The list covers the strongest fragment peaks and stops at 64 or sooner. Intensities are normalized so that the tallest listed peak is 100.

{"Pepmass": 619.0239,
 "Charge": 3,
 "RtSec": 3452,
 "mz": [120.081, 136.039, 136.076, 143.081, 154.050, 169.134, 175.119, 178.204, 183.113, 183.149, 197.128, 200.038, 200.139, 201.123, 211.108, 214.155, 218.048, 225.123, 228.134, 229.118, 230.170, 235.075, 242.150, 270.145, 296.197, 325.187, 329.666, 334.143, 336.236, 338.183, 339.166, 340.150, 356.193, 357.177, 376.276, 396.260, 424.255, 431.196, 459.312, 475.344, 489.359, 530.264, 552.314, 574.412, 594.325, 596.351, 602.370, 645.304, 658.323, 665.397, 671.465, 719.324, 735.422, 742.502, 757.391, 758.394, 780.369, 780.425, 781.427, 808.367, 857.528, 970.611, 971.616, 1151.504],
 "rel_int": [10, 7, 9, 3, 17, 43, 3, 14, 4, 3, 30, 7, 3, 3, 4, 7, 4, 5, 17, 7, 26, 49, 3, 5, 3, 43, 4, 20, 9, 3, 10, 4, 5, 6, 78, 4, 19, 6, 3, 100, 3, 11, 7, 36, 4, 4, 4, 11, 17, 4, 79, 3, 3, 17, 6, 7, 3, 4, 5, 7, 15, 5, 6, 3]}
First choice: SM(ox)VPVQVQLDAPVVK(tmt) (99%)
Modifications: oxidation on M2 and a TMT 6/10/11-plex tag on K15; Theoretical neutral mass: 1854.0488 Da; Precursor mass error: +0.6 ppm; Share of listed intensity explained: 79%; Bond coverage: 13 of 14; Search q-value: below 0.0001; Protein: Regulator of chromosome condensation (Rcc1, Q8VE37); Location: 162-176; Organism: Mus musculus; Neutral mass: 1854.050 Da
Peak labels: 169.13 int(VP-CO), 197.13 int(VP), 200.14 int(VQ-CO), 201.12 int(LD-CO), 214.16 int(QL-CO), 228.13 int(VQ), 229.12 int(LD), 230.17 whole tag, 235.08 b2, 242.15 int(QL), 270.15 b3-CH4SO, 296.20 int(VPV), 325.19 int(PVQ), 334.14 b3, 336.24 y4²⁺, 356.19 int(QVQ), 357.18 int(QLD), 376.28 y1, 424.26 int(VPVQ), 431.20 b4, 475.34 y2, 530.26 b5, 552.31 int(PVQVQ), 574.41 y3, 594.33 b6-CH4SO, 658.32 b6, 665.40 int(PVQVQL), 671.47 y4, 742.50 y5, 757.39 b7, 857.53 y6, 970.61 y7

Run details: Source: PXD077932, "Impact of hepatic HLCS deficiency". organism=Mus musculus. Peptides were generated by digestion with trypsin. Peptides were fragmented with HCD and the spectra were recorded on Orbitrap Fusion Lumos.